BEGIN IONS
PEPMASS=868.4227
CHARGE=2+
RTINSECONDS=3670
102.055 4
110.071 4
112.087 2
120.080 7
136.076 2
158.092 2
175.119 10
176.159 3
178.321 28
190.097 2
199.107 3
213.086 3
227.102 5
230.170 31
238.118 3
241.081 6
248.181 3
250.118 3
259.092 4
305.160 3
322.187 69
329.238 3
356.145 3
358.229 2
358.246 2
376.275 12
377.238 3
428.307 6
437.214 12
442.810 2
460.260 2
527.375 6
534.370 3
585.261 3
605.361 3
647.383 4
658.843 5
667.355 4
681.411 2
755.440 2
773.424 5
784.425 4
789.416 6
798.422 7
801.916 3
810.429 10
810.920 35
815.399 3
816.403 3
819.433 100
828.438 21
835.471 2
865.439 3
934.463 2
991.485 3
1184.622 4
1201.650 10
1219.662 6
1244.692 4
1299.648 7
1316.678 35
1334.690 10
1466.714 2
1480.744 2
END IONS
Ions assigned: 175.119 is y1 +R; 322.187 is y2 +F; 437.214 is y3 +D; 865.439 is y7; 377.238 is b1 +(+229.16)-F; 647.383 is b3 +NR; 158.092 is y1-NH3; 305.160 is y2-NH3; 934.463 is y8-H3PO4; 991.485 is y9-H3PO4; 773.424 is b5-H3PO4; 1201.650 is b9-H3PO4; 1316.678 is b10-H3PO4; 658.843 is b10-H3PO4^2+; 819.433 is precursor-H3PO4^2+; 112.087 is Imm-R-NH3; 120.080 is Imm-F; 230.170 is whole tag
Best hit: (+229.16)-FNRGS(+79.97)LSLDDFR
Est. probability: 98%
Mods: a TMT 6/10/11-plex tag on the N-terminus and phosphorylation on S5
Error: +0.9 ppm
Share of listed intensity explained: 54%
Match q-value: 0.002
Precursor neutral mass: 1734.831 Da

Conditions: The sample material stems from Mus musculus. Digestion of the proteins employed trypsin. The mass spectrometer was Orbitrap Fusion Lumos.